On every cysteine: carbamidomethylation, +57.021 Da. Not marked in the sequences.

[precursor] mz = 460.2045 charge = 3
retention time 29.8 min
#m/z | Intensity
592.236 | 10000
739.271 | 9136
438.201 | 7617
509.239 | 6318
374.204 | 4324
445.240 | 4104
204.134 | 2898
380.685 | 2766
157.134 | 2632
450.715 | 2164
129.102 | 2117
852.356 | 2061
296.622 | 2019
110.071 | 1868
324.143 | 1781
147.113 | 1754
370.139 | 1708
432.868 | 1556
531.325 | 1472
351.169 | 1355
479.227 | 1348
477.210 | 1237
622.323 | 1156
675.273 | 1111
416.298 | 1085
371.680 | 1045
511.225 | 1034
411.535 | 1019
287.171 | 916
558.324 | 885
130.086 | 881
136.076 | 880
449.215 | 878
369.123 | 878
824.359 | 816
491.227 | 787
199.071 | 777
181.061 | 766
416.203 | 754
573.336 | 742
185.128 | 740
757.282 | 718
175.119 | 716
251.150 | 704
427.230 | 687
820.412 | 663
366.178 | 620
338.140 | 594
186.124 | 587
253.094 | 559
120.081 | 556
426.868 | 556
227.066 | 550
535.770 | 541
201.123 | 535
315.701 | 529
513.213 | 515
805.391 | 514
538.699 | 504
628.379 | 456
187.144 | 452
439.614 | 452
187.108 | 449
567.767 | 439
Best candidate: EDLHDM(+15.99)LASM(+15.99)GK, 99%
Modified residues: oxidation on M6 and oxidation on M10
Molecular formula: C55H91N15O22S2
Precursor mass error: +0.9 ppm
Bonds covered: 8 of 11
Precursor neutral mass: 1377.592 Da
Order not fixed by the main ion series: E1-D2, H4-M6
Fragment matches: {"imm(H)": 110.071, "y1-H2O": 129.102, "y1-NH3": 130.086, "y1": 147.113, "internal-LA-CO": 157.134, "internal-LA": 185.128, "y2-H2O": 186.124, "y2-NH3": 187.108, "y2": 204.134, "b2-H2O": 227.066, "internal-LH": 251.150, "internal-HD": 253.094, "y3-CH4SO": 287.171, "b5-H2O(2+)": 296.622, "y3": 351.169, "internal-DLH": 366.178, "b6-H2O(2+)": 370.139, "y4-CH4SO": 374.204, "y4": 438.201, "y5-CH4SO": 445.240, "b4-H2O": 477.210, "y9-CH4SO(2+)": 479.227, "y5-H2O": 491.227, "y5": 509.239, "y9(2+)": 511.225, "internal-LHDM(+15.99)": 513.213, "y10-CH4SO(2+)": 535.770, "y6-CH4SO": 558.324, "y10(2+)": 567.767, "b5-H2O": 592.236, "y6": 622.323, "b6-H2O": 739.271, "b6": 757.282, "b7-H2O": 852.356}

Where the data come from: The sample was prepared from Mus musculus. The protease used was trypsin. MS2 spectra: HCD, acquired on Orbitrap Fusion Lumos.